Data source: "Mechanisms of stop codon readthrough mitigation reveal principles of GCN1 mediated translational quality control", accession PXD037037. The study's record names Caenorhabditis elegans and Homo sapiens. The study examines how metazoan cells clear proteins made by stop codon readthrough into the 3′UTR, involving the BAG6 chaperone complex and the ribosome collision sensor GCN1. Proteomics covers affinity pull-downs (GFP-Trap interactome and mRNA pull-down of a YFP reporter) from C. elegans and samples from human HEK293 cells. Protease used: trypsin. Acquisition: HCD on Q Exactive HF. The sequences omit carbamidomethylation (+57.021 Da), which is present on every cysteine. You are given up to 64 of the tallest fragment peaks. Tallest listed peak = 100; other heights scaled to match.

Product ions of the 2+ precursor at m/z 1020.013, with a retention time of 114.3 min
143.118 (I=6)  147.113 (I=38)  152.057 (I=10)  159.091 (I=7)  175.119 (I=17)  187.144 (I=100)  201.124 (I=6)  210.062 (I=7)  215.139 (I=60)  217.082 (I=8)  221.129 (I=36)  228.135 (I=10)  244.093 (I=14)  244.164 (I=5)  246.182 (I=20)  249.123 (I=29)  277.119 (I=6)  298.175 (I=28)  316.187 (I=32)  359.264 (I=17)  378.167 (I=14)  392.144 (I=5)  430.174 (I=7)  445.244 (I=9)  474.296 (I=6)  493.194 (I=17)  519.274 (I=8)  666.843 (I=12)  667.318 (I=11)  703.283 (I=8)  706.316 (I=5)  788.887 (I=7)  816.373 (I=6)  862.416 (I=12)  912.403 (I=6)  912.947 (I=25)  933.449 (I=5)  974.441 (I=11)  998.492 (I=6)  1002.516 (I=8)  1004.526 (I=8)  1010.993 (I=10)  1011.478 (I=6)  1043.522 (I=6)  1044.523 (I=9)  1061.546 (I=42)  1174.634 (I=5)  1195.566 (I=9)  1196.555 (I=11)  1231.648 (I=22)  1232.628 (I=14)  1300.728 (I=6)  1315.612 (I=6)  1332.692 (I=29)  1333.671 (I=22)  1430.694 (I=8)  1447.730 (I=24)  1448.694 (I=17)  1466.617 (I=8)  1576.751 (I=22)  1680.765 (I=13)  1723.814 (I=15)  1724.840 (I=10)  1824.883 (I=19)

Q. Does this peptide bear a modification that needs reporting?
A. No, none to report.

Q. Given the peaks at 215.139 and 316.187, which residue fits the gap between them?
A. The difference is 101.048, which corresponds to threonine (T), residue mass 101.048.

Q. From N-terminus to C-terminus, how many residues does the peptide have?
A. The peptide has 18 residues.

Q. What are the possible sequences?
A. TITFEDTGIGMNREDLVK (high, 99%)

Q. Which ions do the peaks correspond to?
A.
mz,ion
147.113,y1
246.182,y2
359.264,y3
474.296,y4
1004.526,y8
1061.546,y9
1174.634,y10
1231.648,y11
1332.692,y12
666.843,y12++
1447.730,y13
1576.751,y14
788.887,y14++
1723.814,y15
862.416,y15++
1824.883,y16
912.947,y16++
215.139,b2
316.187,b3
1680.765,b15
1043.522,y9-H2O
1044.523,y9-NH3
1430.694,y13-NH3
298.175,b3-H2O
445.244,b4-H2O
187.144,a2
1010.993,p-H2O++
1011.478,p-NH3++
217.082,int DT
221.129,int TF-CO
228.135,int GIG
249.123,int TF
277.119,int FE
378.167,int TFE
392.144,int FED
493.194,int TFED